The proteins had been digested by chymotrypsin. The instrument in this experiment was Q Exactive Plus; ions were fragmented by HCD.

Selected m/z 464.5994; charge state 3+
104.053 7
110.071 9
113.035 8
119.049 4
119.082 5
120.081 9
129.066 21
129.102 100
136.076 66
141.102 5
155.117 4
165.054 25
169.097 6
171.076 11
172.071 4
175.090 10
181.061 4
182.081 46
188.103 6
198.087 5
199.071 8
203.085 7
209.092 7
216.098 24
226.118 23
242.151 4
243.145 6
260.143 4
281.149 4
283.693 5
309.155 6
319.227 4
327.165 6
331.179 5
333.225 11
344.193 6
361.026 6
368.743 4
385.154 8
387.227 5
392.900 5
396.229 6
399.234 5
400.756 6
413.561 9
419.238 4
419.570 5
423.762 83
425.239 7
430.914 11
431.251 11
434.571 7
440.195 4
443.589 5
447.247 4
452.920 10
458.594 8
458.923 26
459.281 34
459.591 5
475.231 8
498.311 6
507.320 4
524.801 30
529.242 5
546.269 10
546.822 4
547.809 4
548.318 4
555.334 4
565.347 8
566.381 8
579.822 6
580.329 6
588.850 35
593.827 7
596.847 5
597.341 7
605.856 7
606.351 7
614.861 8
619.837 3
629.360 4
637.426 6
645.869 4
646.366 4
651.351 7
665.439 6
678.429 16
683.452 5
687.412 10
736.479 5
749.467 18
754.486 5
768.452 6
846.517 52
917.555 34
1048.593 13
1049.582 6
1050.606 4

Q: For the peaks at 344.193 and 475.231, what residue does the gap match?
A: The match is methionine (M): gap 131.038, residue mass 131.040.

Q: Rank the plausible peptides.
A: TNKMAPALRKVY [secure]

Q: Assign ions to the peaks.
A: 182.08: y1+ | 281.15: y2+ | 565.35: y4+ | 678.43: y5+ | 749.47: y6+ | 846.52: y7+ | 423.76: y7++ | 917.56: y8+ | 459.28: y8++ | 1048.59: y9+ | 524.80: y9++ | 588.85: y10++ | 392.90: y10+++ | 645.87: y11++ | 430.91: y11+++ | 216.10: b2+ | 344.19: b3+ | 475.23: b4+ | 546.27: b5+ | 605.86: b11++ | 548.32: y4-NH3+ | 580.33: y10-NH3++ | 198.09: b2-H2O+ | 199.07: b2-NH3+ | 327.17: b3-NH3+ | 529.24: b5-NH3+ | 547.81: b10-NH3++ | 596.85: b11-H2O++ | 597.34: b11-NH3++ | 188.10: a2+ | 458.59: precursor-H2O+++ | 458.92: precursor-NH3+++ | 141.10: AP-CO internal | 169.10: AP internal | 175.09: MA-CO internal | 203.09: MA internal | 243.15: NK internal | 260.14: KM internal | 331.18: KMA internal | 566.38: PALRK internal | 104.05: immonium M | 136.08: immonium Y | 431.25: y11+++ isotope | 646.37: y11++ isotope